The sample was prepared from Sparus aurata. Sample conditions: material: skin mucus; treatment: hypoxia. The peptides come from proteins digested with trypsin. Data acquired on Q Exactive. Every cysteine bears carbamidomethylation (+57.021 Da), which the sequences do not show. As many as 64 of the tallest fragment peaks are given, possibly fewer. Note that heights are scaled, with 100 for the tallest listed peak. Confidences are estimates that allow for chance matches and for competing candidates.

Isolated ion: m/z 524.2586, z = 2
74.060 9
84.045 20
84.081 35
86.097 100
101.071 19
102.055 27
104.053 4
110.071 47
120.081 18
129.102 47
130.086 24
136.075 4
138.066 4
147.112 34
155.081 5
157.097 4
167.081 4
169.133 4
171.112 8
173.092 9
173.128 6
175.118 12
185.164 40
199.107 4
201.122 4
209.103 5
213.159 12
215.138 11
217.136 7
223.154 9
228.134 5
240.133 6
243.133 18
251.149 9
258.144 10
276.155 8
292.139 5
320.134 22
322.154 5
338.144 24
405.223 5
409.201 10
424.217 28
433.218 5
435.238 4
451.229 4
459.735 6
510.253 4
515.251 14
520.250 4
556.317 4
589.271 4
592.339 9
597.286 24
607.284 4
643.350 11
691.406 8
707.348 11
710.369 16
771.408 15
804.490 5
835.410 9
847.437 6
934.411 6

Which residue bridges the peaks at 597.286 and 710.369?
The interval measures 113.083 and matches leucine or isoleucine (L/I), residue mass 113.084.

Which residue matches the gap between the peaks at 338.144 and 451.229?
The separation is 113.085, consistent with leucine or isoleucine (L/I) at residue mass 113.084.

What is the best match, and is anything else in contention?
EAHISSFEK
Reliability: confident, 99%

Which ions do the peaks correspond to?
mz,ion
84.045,immonium E-H2O
84.081,immonium K-NH3
86.097,immonium L/I
102.055,a1
110.071,immonium H
120.081,immonium F
129.102,y1-H2O
130.086,y1-NH3
147.112,y1
173.092,a2
173.128,internal IS-CO
201.122,internal IS
209.103,internal AH
223.154,internal HI-CO
251.149,internal HI
258.144,y2-H2O
276.155,y2
320.134,b3-H2O
338.144,b3
424.217,y7(2+)
433.218,b4-H2O
451.229,b4
459.735,y8(2+)
510.253,y4
515.251,parent-H2O(2+)
520.250,b5-H2O
597.286,y5
607.284,b6-H2O
710.369,y6